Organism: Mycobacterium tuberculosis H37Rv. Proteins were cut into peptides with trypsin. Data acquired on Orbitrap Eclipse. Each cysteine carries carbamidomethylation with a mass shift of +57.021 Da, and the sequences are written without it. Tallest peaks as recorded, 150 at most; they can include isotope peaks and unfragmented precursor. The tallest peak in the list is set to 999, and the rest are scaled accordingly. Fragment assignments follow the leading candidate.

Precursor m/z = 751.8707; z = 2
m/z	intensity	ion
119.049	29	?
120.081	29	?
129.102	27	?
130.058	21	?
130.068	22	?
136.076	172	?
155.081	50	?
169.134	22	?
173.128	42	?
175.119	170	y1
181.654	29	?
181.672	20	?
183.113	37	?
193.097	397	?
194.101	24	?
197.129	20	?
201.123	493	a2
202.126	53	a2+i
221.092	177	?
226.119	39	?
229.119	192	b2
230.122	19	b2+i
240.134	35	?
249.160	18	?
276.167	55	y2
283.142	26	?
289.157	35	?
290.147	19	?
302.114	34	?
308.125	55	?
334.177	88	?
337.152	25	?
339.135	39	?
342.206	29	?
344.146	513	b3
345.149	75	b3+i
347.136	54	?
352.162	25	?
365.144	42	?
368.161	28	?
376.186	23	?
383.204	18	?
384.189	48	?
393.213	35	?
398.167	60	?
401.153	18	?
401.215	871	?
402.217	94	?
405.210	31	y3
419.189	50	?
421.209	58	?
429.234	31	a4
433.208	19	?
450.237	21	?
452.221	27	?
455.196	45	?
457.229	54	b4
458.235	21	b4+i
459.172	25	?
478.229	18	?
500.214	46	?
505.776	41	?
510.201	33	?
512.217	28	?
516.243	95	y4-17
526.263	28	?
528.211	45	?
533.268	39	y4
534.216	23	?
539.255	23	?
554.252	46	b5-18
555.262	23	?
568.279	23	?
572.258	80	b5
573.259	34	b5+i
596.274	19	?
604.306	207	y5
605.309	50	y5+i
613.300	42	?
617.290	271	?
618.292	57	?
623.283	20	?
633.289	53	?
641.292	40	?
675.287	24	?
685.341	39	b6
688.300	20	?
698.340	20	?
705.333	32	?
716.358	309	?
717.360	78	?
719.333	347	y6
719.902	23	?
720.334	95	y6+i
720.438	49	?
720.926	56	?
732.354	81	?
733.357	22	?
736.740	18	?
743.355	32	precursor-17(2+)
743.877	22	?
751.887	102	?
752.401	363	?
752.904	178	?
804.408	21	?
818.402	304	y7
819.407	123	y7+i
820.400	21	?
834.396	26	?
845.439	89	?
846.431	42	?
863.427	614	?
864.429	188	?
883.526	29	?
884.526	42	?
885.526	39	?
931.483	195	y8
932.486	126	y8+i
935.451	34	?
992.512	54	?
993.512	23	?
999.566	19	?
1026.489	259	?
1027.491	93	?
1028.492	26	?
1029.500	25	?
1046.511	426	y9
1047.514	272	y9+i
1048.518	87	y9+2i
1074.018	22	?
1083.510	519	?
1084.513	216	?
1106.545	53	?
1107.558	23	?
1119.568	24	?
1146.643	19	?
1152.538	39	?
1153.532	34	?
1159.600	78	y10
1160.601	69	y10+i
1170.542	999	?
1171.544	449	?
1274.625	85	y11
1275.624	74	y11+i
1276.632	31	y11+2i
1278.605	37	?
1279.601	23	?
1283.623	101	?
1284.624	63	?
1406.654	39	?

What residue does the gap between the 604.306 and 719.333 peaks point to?
Observed 115.027, residue mass 115.027, matched to aspartate (D).

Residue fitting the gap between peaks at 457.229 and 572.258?
The residue mass of aspartate (D) is 115.027, which matches the gap of 115.029.

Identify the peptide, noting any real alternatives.
DLDIDLVDAQETR
Probability: 99%
Also possible: n/a
Likely also present: PGAGDNFLVVDEDR (2+, m/z 752.36): b2 (155.08), b3 (226.12), b4 (283.14), y2 (290.15), b5 (398.17), y3 (419.19), y4 (534.22), y5 (633.29), y6 (732.35), y7 (845.44), y8 (992.51), y9 (1106.55), y11 (1278.61), y13 (1406.65)